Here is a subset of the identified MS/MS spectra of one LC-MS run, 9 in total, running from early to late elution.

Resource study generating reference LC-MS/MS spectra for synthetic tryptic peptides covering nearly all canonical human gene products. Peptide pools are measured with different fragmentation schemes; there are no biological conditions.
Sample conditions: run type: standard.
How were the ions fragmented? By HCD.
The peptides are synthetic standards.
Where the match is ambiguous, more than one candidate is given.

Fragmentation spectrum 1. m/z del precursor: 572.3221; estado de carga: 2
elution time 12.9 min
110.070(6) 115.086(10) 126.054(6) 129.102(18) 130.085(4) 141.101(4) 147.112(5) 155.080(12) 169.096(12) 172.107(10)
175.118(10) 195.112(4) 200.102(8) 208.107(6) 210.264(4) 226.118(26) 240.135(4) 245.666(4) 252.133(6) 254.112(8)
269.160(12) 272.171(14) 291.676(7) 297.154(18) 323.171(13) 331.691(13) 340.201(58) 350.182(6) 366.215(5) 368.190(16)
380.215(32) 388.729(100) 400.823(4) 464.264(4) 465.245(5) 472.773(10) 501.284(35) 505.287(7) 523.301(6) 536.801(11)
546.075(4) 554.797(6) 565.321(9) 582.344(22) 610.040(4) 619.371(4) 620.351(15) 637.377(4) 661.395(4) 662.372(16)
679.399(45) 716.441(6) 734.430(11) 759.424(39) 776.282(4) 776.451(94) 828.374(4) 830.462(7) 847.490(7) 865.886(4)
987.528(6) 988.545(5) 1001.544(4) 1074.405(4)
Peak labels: 115.09 = a_2, 141.10 = internal PA-CO, 155.08 = internal GP, 169.10 = internal PA, 172.11 = a_3, 175.12 = y_1, 195.11 = internal PP, 200.10 = b_3, 226.12 = internal AGP, 252.13 = internal PPG, 269.16 = a_4, 272.17 = y_2, 297.15 = b_4, 323.17 = internal GPAP, 331.69 = y_6-NH3²⁺, 340.20 = y_6²⁺, 350.18 = b_5-H2O, 368.19 = b_5, 380.22 = y_7-NH3²⁺, 388.73 = y_7²⁺, 464.26 = y_9-NH3²⁺, 465.25 = b_6, 472.77 = y_9²⁺, 501.28 = y_10²⁺, 505.29 = internal PPPGR, 536.80 = y_11²⁺, 565.32 = y_5-NH3, 582.34 = y_5, 662.37 = y_6-NH3, 679.40 = y_6, 759.42 = y_7-NH3, 776.45 = y_7, 830.46 = y_8-NH3, 847.49 = y_8
Peptide call: AAGPAPPPGRPR (99%)
Explained intensity: 80%

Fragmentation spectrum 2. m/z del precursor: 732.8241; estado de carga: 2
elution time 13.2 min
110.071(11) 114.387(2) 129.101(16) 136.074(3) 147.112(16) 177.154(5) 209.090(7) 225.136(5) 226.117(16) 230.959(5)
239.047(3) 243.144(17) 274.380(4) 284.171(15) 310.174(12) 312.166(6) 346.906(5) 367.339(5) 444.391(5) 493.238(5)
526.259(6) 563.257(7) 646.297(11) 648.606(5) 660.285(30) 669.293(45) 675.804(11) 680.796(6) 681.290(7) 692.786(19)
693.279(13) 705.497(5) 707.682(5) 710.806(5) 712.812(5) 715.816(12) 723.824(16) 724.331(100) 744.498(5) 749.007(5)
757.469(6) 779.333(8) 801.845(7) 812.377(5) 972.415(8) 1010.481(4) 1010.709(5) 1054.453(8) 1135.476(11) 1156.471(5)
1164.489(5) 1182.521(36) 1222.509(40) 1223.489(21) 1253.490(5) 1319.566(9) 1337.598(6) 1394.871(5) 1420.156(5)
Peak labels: 129.10 = y_1-H2O, 136.07 = immonium Y, 147.11 = y_1, 225.14 = b_2-H2O, 226.12 = b_2-NH3, 243.14 = b_2, 310.17 = y_2, 312.17 = b_3-H2O, 493.24 = b_4, 526.26 = y_4, 675.80 = y_11²⁺, 693.28 = b_6-NH3, 723.82 = prec-H2O²⁺, 812.38 = y_7, 972.42 = y_8, 1135.48 = y_9, 1222.51 = y_10
Peptide call: NKSYC[+57.0215]GTQSEYK (99%)
Explained intensity: 30%

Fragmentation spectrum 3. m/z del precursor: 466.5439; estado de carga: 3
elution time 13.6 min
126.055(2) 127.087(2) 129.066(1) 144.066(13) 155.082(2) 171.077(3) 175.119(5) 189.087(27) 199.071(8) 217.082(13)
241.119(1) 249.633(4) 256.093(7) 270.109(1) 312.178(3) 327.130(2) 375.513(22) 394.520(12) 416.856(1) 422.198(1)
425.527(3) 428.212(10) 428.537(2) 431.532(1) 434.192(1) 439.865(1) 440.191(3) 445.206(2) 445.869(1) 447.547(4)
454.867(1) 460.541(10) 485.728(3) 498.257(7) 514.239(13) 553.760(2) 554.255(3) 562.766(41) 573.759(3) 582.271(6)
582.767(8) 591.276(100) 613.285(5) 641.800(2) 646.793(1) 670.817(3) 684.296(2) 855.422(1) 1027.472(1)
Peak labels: 127.09 = internal GP-CO, 155.08 = internal GP, 175.12 = y_1, 189.09 = a_2, 199.07 = b_2-H2O, 217.08 = b_2, 241.12 = y_3-NH3²⁺, 249.63 = y_3²⁺, 256.09 = b_3-H2O, 270.11 = internal PGD, 312.18 = y_2, 327.13 = internal GPGD, 375.51 = y_9³⁺, 394.52 = y_10³⁺, 428.21 = y_6²⁺, 460.54 = prec-H2O³⁺, 485.73 = y_7²⁺, 498.26 = y_3, 514.24 = y_8²⁺, 553.76 = y_9-H2O²⁺, 554.26 = y_9-NH3²⁺, 562.77 = y_9²⁺, 582.27 = y_10-H2O²⁺, 582.77 = y_10-NH3²⁺, 591.28 = y_10²⁺, 613.29 = y_4, 641.80 = y_11²⁺, 855.42 = y_6, 1027.47 = y_8
Peptide call: DTGPGDNKDWHR (99%)
Explained intensity: 86%

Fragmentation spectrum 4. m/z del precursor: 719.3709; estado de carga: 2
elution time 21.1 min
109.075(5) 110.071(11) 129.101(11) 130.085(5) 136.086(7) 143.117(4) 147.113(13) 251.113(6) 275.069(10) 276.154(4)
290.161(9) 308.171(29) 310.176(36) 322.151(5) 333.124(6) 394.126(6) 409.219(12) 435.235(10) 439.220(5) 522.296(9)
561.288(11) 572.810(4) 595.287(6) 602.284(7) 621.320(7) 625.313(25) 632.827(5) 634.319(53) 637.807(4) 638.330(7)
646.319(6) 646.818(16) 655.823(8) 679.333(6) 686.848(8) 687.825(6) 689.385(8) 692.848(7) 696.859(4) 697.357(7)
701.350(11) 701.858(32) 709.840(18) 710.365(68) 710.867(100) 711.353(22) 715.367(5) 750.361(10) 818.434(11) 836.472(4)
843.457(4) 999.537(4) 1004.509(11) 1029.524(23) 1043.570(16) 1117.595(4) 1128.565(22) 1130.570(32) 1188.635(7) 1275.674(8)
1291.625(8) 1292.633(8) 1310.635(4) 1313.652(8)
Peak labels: 110.07 = immonium H, 129.10 = y_1-H2O, 130.09 = y_1-NH3, 143.12 = a_2, 147.11 = y_1, 290.16 = b_3-H2O, 308.17 = b_3, 310.18 = y_2, 409.22 = b_4, 439.22 = y_3, 595.29 = b_6, 602.28 = y_4, 625.31 = y_10-H2O²⁺, 634.32 = y_10²⁺, 637.81 = b_11-NH3²⁺, 646.32 = b_11²⁺, 697.36 = y_5-H2O, 710.37 = prec-H2O²⁺, 710.87 = prec-NH3²⁺, 715.37 = y_5, 836.47 = b_8, 843.46 = y_6, 999.54 = b_9, 1029.52 = y_8, 1128.57 = b_10, 1130.57 = y_9, 1291.63 = b_11, 1292.63 = b_11+i
Peptide call: GIHTGEKLYEYK (99%)
Explained intensity: 61%

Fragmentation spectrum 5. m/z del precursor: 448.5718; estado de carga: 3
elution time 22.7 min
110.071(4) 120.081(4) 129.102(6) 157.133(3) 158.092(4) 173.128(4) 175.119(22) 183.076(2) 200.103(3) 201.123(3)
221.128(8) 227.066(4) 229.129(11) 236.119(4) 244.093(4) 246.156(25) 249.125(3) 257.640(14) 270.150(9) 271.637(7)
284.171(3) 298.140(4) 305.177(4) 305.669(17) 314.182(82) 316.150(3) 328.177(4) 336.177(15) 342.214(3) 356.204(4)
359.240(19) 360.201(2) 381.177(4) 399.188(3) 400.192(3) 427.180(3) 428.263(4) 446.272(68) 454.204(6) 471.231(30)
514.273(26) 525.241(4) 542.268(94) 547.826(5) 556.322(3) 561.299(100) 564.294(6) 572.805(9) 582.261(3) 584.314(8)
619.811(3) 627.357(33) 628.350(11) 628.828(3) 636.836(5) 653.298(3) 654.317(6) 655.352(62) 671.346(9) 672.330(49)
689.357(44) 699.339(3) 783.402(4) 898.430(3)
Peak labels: 158.09 = y_1-NH3, 173.13 = internal SL-CO, 175.12 = y_1, 183.08 = b_2-NH3, 200.10 = b_2, 201.12 = internal SL, 229.13 = y_2-NH3, 236.12 = b_4²⁺, 244.09 = internal QD, 246.16 = y_2, 271.64 = b_5²⁺, 298.14 = internal DSL-H2O, 316.15 = internal DSL, 328.18 = b_6²⁺, 336.18 = y_6-H2O²⁺, 342.21 = y_3-NH3, 356.20 = b_3, 359.24 = y_3, 400.19 = internal QRD, 428.26 = y_4-H2O, 446.27 = y_4, 454.20 = b_4-NH3, 471.23 = b_4, 514.27 = a_5, 525.24 = b_5-NH3, 542.27 = b_5, 561.30 = y_5, 564.29 = y_10-NH3²⁺, 572.81 = y_10²⁺, 627.36 = a_6, 636.84 = y_11²⁺, 655.35 = b_6, 671.35 = y_6-H2O, 672.33 = y_6-NH3, 689.36 = y_6, 898.43 = b_8
Peptide call: AQRDALQDSLAR (99%)
Explained intensity: 75%

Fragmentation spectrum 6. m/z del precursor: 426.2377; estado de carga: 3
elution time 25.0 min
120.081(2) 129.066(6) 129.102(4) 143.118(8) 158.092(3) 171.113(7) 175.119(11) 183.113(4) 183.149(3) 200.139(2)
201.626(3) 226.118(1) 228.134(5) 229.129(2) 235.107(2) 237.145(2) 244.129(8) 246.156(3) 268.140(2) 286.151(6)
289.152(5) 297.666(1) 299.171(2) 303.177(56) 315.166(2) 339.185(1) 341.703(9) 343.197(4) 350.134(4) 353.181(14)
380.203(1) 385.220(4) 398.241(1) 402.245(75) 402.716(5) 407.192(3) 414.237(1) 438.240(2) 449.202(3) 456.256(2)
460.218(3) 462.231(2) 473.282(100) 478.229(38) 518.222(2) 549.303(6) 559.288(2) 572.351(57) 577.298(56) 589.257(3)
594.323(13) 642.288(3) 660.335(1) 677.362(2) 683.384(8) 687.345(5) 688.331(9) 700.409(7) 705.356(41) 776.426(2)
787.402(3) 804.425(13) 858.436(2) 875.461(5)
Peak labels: 129.07 = internal GA, 143.12 = internal AV-CO, 158.09 = y_1-NH3, 171.11 = internal AV, 175.12 = y_1, 200.14 = internal VQ-CO, 201.63 = y_4²⁺, 226.12 = b_2-H2O, 228.13 = internal VQ, 229.13 = y_2-NH3, 235.11 = internal YA, 237.15 = y_5²⁺, 244.13 = b_2, 246.16 = y_2, 286.15 = y_3-NH3, 289.15 = b_5²⁺, 299.17 = internal AVQ, 303.18 = y_3, 350.13 = internal DYA, 353.18 = b_6²⁺, 385.22 = y_4-NH3, 398.24 = internal AVQV, 402.25 = y_4, 402.72 = b_7²⁺, 407.19 = b_3, 449.20 = internal DYAV, 456.26 = y_5-NH3, 460.22 = b_4-H2O, 462.23 = internal YAVQ, 473.28 = y_5, 478.23 = b_4, 549.30 = a_5, 559.29 = b_5-H2O, 572.35 = y_6, 577.30 = b_5, 677.36 = a_6, 683.38 = y_7-NH3, 687.35 = b_6-H2O, 688.33 = b_6-NH3, 700.41 = y_7, 705.36 = b_6, 776.43 = a_7, 787.40 = b_7-NH3, 804.43 = b_7, 858.44 = b_8-NH3, 875.46 = b_8
Peptide call: KDYAVQVAVGAR (99%)
Explained intensity: 91%

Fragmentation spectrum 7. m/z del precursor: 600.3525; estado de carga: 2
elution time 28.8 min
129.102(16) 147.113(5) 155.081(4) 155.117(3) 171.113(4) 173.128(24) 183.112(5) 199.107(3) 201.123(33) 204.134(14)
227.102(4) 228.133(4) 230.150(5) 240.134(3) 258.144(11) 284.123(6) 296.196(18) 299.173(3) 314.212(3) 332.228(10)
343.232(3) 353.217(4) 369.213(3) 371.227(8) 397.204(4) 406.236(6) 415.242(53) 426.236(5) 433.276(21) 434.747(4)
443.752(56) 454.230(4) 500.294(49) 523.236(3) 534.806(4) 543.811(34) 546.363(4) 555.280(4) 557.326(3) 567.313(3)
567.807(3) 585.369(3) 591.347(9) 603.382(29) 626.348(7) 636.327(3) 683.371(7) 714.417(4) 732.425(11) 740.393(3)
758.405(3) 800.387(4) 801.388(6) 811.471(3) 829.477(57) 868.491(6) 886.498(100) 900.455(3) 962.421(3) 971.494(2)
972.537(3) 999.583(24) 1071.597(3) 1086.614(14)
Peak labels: 129.10 = y_1-H2O, 147.11 = y_1, 155.08 = internal GP, 171.11 = internal LG, 173.13 = a_2, 183.11 = b_2-H2O, 199.11 = internal PE-CO, 201.12 = b_2, 204.13 = y_2, 227.10 = internal PE, 230.15 = internal TK, 240.13 = internal SLG-H2O, 258.14 = internal SLG, 284.12 = internal GPE, 296.20 = b_3-H2O, 332.23 = y_3, 343.23 = a_4, 353.22 = b_4-H2O, 371.23 = b_4, 406.24 = y_8-H2O²⁺, 415.24 = y_8²⁺, 433.28 = y_4, 434.75 = y_9-H2O²⁺, 443.75 = y_9²⁺, 500.29 = y_10²⁺, 534.81 = y_11-H2O²⁺, 543.81 = y_11²⁺, 546.36 = y_5, 585.37 = y_6-H2O, 591.35 = prec-H2O²⁺, 603.38 = y_6, 626.35 = internal PEGITK, 714.42 = y_7-H2O, 732.43 = y_7, 811.47 = y_8-H2O, 829.48 = y_8, 886.50 = y_9, 999.58 = y_10, 1086.61 = y_11
Peptide call: LSLGPEGITKGK (99%)
Explained intensity: 88%

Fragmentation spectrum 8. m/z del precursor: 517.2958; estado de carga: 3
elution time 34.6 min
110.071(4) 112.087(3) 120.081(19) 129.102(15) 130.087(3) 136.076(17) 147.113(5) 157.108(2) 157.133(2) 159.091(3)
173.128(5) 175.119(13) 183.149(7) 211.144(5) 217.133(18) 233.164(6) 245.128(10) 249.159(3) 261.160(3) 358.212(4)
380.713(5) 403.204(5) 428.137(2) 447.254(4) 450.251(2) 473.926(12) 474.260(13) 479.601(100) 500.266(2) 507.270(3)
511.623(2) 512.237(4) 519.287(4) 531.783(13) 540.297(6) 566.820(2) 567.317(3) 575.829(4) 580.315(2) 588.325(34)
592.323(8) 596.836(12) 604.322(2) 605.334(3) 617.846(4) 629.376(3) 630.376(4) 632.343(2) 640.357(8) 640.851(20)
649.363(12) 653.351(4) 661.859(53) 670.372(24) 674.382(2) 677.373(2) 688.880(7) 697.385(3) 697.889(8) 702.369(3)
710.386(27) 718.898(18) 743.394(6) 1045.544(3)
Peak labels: 112.09 = immonium R-NH3, 120.08 = immonium F, 136.08 = immonium Y, 157.11 = y_1-H2O, 175.12 = y_1, 183.15 = a_2, 211.14 = b_2, 217.13 = internal PF-CO, 233.16 = internal FL-CO, 245.13 = internal PF, 261.16 = internal FL, 358.21 = b_3, 380.71 = y_6²⁺, 450.25 = y_7-NH3²⁺, 479.60 = y_11³⁺, 507.27 = y_4, 511.62 = prec-NH3³⁺, 531.78 = y_8-NH3²⁺, 540.30 = y_8²⁺, 588.33 = y_9-NH3²⁺, 596.84 = y_9²⁺, 661.86 = y_10-NH3²⁺, 670.37 = y_10²⁺, 677.37 = internal PFLYR, 710.39 = y_11-NH3²⁺, 718.90 = y_11²⁺, 743.39 = y_6-NH3
Peptide call: LPFLYRPRFNAR (99%)
Explained intensity: 68%

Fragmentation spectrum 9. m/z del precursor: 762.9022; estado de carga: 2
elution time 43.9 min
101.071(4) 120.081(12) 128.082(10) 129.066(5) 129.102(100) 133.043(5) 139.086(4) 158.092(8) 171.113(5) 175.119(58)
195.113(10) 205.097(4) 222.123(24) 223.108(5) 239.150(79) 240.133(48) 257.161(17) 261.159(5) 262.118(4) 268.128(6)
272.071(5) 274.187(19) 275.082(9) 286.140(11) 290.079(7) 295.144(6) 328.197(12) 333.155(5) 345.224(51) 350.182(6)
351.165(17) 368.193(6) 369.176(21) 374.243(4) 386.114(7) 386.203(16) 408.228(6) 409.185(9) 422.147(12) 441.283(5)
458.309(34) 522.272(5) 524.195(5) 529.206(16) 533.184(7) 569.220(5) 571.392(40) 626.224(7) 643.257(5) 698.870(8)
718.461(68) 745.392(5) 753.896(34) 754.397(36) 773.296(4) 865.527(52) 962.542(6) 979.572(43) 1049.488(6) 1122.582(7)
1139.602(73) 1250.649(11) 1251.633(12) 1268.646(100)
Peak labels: 101.07 = a_1, 120.08 = immonium F, 133.04 = immonium C(cam), 158.09 = y_1-NH3, 171.11 = internal AV, 175.12 = y_1, 239.15 = b_2-H2O, 240.13 = b_2-NH3, 257.16 = b_2, 261.16 = internal FL, 262.12 = internal NF, 272.07 = internal EC[+57.0215]-H2O, 274.19 = y_2, 275.08 = internal C[+57.0215]N, 290.08 = internal EC[+57.0215], 295.14 = internal FF, 328.20 = y_3-NH3, 345.22 = y_3, 368.19 = b_3-H2O, 369.18 = b_3-NH3, 374.24 = internal FLI, 386.20 = b_3, 408.23 = internal FFL, 409.19 = internal NFF, 422.15 = internal C[+57.0215]NF, 441.28 = y_4-NH3, 458.31 = y_4, 522.27 = internal NFFL, 529.21 = b_4-NH3, 569.22 = internal C[+57.0215]NFF, 571.39 = y_5, 698.87 = y_11²⁺, 718.46 = y_6, 753.90 = prec-H2O²⁺, 754.40 = prec-H2O²⁺+i, 865.53 = y_7, 962.54 = y_8-NH3, 979.57 = y_8, 1049.49 = b_8-H2O, 1122.58 = y_9-NH3, 1139.60 = y_9, 1268.65 = y_10
Peptide call: QKEC[+57.0215]NFFLIAVR (99%)
Explained intensity: 78%